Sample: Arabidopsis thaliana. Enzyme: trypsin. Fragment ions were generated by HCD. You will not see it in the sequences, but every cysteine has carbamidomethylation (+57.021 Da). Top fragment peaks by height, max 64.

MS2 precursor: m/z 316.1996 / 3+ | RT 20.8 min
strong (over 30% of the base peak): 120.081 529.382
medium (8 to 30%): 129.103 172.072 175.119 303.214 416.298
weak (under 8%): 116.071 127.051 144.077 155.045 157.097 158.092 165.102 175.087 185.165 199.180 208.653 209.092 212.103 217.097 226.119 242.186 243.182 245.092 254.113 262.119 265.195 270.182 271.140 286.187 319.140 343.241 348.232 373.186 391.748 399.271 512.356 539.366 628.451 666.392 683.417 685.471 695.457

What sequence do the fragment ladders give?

Precursor at m/z 316.1996 and 3+, hence neutral mass 945.577 Da.

Reading from the C-terminal end, the y series starts at water plus a proton (19.018):
y1 175.119: +156.101 = R
y2 303.214: +128.095 = K
y3 416.298: +113.084 = L/I
y4 529.382: +113.084 = L/I
y5 628.451: +99.069 = V
y6 685.471: +57.020 = G
The whole peptide (MH+) lies 261.11 above the last y ion, matching a gap consistent with F + N

Take a proton (1.007) as the start and read the b series from the N-terminus:
b2 262.119: +261.112 = a gap consistent with F + N
b3 319.140: +57.021 = G

That gives <261.112>GVLLKR; these steps do not settle the rest. Any L could be I.

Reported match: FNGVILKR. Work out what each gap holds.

Gap 261.112 -> FN (261.111)
Its calculated mass is 945.576 Da, and the precursor gives 945.577.

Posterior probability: 99%
Annotated peaks: 120.081 (immonium F), 129.103 (internal-GV-CO), 144.077 (internal-NG-CO), 157.097 (internal-GV), 158.092 (y1-NH3), 172.072 (internal-NG), 175.119 (y1), 208.653 (y3^2), 242.186 (internal-LK), 245.092 (b2-NH3), 262.119 (b2), 265.195 (y4^2), 270.182 (internal-GVI), 271.140 (internal-NGV), 286.187 (y2-NH3), 303.214 (y2), 319.140 (b3), 343.241 (y6^2), 391.748 (y7-NH3^2), 399.271 (y3-NH3), 416.298 (y3), 512.356 (y4-NH3), 529.382 (y4), 628.451 (y5), 685.471 (y6)